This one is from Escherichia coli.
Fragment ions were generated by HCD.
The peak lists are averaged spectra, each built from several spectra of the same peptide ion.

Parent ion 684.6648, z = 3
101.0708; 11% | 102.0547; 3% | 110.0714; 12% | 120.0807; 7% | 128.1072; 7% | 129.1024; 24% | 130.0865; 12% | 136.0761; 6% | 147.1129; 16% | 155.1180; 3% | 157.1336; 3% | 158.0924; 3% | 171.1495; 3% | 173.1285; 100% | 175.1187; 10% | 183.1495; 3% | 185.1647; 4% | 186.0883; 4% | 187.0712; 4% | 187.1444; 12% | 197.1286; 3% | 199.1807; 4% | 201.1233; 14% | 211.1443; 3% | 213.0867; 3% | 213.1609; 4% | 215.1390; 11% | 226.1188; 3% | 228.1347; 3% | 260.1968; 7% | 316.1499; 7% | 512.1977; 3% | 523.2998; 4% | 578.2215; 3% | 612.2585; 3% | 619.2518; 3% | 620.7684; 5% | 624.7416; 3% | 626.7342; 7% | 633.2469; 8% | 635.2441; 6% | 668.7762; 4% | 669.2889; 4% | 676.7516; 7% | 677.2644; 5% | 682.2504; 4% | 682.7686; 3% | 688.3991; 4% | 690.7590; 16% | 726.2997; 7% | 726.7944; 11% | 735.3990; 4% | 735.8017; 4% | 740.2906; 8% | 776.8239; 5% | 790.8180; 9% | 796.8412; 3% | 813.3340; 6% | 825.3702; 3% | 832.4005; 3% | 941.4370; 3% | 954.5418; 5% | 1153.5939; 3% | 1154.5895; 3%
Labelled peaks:
* 101.0708 = imm(Q)
* 110.0714 = imm(H)
* 129.1024 = y1-H2O
* 130.0865 = y1-NH3
* 136.0761 = imm(Y)
* 147.1129 = y1
* 173.1285 = a2
* 185.1647 = int. VI-CO
* 187.0712 = int. DA
* 187.1444 = y3^2
* 201.1233 = b2
* 213.1609 = int. VI
* 228.1347 = int. QV
* 260.1968 = y2
* 316.1499 = b3
* 726.7944 = b13^2
* 790.8180 = b14^2
Proposed peptides: {"TVDALGNVHYDDNQVILK, carrying a potassium ion in place of a proton (+37.956 Da) at an undetermined site": "probable, 90%"}